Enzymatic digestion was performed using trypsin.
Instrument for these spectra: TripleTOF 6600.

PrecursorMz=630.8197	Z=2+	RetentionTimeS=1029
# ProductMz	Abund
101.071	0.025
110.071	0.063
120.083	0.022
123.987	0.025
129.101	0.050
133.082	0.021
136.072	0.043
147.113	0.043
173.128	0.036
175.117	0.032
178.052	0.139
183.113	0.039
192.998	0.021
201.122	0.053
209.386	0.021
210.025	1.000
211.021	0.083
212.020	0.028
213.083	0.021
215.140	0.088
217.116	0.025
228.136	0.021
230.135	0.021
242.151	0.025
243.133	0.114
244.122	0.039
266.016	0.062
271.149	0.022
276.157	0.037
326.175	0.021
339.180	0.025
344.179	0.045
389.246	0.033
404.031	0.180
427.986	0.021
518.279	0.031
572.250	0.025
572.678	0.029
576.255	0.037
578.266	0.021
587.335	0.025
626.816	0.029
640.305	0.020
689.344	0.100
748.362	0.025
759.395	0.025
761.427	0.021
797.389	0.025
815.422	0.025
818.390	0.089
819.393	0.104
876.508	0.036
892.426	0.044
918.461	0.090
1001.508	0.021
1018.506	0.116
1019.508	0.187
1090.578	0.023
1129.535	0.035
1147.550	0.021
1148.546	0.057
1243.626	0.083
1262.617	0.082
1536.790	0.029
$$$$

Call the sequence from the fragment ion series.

The uncharged mass of the precursor at m/z 630.8197 (2+) is 1259.625 Da.

We read the y series from the C-terminus, starting from water plus a proton (19.018):
y1 147.113: +128.095 = K
y(n) 576.255: +429.142 = a gap, left open
y(n) 689.344: +113.089 = L/I
y(n) 818.390: +129.046 = E
y(n) 1018.506: +200.116 = a gap that may be L/I + S, or T + V (this step gives no order)
y(n) 1147.550: +129.044 = E
Last y ion to whole peptide (MH+): 113.08 = L/I

b series, N-terminal residue first, counted from a proton (1.007):
b2 243.133: +242.126 = a gap that may be E + L/I, or K + N (this step gives no order)
b3 344.179: +101.046 = T

Across the two ladders, b 344.179 to the complement of y 818.390: 99.07 = V

Reading, N- to C-terminus: LETVEL<429.142>K (unresolved stretches are given as masses). I and L are not distinguished.

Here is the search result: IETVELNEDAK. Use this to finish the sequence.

429.142: NEDA, 429.150 by calculation
Peptide mass: 1259.625 Da (calculated).

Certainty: secure, 99%
Peak assignments: 129.101 y1-H2O, 147.113 y1, 201.122 y2-NH3, 215.140 a2, 243.133 b2, 326.175 b3-H2O, 344.179 b3, 576.255 y5, 689.344 y6, 818.390 y7, 1018.506 y9, 1129.535 y10-H2O, 1147.550 y10